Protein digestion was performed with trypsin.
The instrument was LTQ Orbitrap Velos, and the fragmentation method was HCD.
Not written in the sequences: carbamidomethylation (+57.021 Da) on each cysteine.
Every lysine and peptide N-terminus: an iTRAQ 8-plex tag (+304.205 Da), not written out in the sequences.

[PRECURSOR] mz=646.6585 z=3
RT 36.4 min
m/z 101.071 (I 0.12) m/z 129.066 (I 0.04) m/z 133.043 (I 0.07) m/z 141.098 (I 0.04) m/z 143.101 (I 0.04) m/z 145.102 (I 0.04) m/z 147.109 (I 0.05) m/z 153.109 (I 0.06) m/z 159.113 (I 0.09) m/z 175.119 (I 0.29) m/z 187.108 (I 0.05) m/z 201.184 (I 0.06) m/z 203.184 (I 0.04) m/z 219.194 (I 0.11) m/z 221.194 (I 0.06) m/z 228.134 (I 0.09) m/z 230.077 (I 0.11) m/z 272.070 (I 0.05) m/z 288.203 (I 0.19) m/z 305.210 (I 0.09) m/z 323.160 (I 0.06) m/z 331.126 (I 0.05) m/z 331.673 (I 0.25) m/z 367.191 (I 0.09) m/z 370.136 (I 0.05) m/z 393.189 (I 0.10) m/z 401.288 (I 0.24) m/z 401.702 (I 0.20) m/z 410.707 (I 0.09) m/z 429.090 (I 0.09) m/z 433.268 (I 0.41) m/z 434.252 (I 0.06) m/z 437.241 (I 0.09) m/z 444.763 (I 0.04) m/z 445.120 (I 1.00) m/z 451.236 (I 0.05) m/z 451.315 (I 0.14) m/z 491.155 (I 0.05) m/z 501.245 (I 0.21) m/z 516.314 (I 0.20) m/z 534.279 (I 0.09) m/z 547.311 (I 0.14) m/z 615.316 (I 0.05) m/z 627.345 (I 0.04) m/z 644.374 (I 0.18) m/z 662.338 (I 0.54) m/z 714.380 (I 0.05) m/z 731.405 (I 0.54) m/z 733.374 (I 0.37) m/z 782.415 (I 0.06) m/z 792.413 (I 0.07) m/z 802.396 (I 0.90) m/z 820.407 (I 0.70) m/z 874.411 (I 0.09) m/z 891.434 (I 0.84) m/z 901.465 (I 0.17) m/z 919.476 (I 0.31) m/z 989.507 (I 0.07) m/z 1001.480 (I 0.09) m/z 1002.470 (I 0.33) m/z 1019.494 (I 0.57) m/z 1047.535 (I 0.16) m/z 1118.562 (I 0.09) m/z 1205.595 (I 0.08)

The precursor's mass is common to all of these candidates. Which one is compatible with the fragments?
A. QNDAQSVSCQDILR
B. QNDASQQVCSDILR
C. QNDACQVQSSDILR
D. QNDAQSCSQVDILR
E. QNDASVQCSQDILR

Pick E, QNDASVQCSQDILR. b and y ions matched: 12 for A, 11 for B, 9 for C, 9 for D and 17 for E.

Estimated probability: 0.99
Labelled peaks: Imm-Q = 101.071 | Imm-C(cam) = 133.043 | int(SV-CO) = 159.113 | y1 = 175.119 | int(SV) = 187.108 | int(VQ) = 228.134 | int(ND) = 230.077 | y2 = 288.203 | whole tag = 305.210 | int(SQD) = 331.126 | y3 = 401.288 | b1 = 433.268 | int(CSQD) = 491.155 | y8-H2O^2+ = 501.245 | y4 = 516.314 | b2 = 547.311 | y5-NH3 = 627.345 | y5 = 644.374 | b3 = 662.338 | y6-NH3 = 714.380 | y6 = 731.405 | b4 = 733.374 | a5 = 792.413 | b5-H2O = 802.396 | b5 = 820.407 | y7-NH3 = 874.411 | y7 = 891.434 | b6-H2O = 901.465 | b6 = 919.476 | y8-H2O = 1001.480 | y8-NH3 = 1002.470 | y8 = 1019.494 | b7 = 1047.535 | y9 = 1118.562 | y10 = 1205.595